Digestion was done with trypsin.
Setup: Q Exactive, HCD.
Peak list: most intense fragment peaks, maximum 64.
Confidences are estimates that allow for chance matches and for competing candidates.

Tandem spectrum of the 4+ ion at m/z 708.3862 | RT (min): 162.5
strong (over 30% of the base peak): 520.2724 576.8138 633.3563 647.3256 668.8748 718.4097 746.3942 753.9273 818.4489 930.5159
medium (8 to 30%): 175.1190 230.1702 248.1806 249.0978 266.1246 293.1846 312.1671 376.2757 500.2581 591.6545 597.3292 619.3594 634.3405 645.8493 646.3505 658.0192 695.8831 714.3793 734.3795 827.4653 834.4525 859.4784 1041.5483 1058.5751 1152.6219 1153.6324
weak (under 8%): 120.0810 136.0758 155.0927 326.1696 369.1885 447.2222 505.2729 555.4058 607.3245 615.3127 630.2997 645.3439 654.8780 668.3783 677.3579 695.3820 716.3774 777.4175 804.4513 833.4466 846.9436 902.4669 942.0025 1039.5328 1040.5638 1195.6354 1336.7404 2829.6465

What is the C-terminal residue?
Arginine [R].

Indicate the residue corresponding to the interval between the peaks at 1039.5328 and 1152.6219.
The gap amounts to 113.0891; the matching residue is leucine or isoleucine (L/I) at residue mass 113.0841.

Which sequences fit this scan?
1. [TMT6plex]-GRPGPETDLLAVAEHQALVFGGGPGR, probability 0.99

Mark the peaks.
175.12 is y1; 500.26 is y6; 647.33 is y7; 746.39 is y8; 859.48 is y9; 930.52 is y10; 1058.58 is y11; 1195.64 is y12; 1039.53 is b8; 520.27 is b8 2+; 1152.62 is b9; 576.81 is b9 2+; 633.36 is b10 2+; 1336.74 is b11; 668.87 is b11 2+; 718.41 is b12 2+; 753.93 is b13 2+; 818.45 is b14 2+; 591.65 is b15 3+; 634.34 is b16 3+; 658.02 is b17 3+; 312.17 is y3-NH3; 369.19 is y4-NH3; 630.30 is y7-NH3; 1041.55 is y11-NH3; 942.00 is b16-H2O 2+; 266.12 is internal HQ; 120.08 is imm(F); 230.17 is intact tag; 1153.63 is b9 isotope